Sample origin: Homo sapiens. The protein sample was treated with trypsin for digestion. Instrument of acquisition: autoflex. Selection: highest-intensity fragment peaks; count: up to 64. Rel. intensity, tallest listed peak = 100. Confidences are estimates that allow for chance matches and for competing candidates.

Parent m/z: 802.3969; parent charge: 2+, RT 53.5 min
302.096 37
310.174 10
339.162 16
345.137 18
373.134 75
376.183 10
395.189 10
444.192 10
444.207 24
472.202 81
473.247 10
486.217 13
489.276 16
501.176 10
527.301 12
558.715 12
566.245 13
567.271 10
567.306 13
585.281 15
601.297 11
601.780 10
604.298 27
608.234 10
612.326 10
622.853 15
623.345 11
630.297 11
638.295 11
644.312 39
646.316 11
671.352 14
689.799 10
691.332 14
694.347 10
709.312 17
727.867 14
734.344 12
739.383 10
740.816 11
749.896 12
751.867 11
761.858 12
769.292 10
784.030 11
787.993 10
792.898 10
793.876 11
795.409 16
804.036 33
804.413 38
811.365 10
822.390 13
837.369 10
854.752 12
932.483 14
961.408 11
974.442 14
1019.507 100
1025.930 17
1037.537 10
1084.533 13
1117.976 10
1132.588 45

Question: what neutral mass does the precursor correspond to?
That works out to 1602.779 Da: (m/z − 1.00728) × 2.

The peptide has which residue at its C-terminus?
R = arginine.

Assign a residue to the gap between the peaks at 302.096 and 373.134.
Subtraction gives 71.038, which matches the residue mass of alanine (A) (71.037).

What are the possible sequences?
DEGAVISQISDISNR [0.99]

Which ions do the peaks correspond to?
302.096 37 b(3)+
310.174 10 ?
339.162 16 ?
345.137 18 a(4)+
373.134 75 b(4)+
376.183 10 ?
395.189 10 ?
444.192 10 ?
444.207 24 a(5)+
472.202 81 b(5)+
473.247 10 ?
486.217 13 ?
489.276 16 y(4)+
501.176 10 ?
527.301 12 ?
558.715 12 ?
566.245 13 ?
567.271 10 b(6)-H2O+
567.306 13 ?
585.281 15 b(6)+
601.297 11 ?
601.780 10 ?
604.298 27 y(5)+
608.234 10 ?
612.326 10 ?
622.853 15 ?
623.345 11 ?
630.297 11 ?
638.295 11 ?
644.312 39 ?
646.316 11 ?
671.352 14 y(13)-H2O++
689.799 10 ?
691.332 14 y(6)+
694.347 10 ?
709.312 17 ?
727.867 14 ?
734.344 12 ?
739.383 10 ?
740.816 11 ?
749.896 12 ?
751.867 11 ?
761.858 12 ?
769.292 10 ?
784.030 11 ?
787.993 10 ?
792.898 10 ?
793.876 11 precursor-NH3++
795.409 16 ?
804.036 33 ?
804.413 38 y(7)+
811.365 10 ?
822.390 13 ?
837.369 10 ?
854.752 12 ?
932.483 14 y(8)+
961.408 11 ?
974.442 14 ?
1019.507 100 y(9)+
1025.930 17 ?
1037.537 10 ?
1084.533 13 ?
1117.976 10 ?
1132.588 45 y(10)+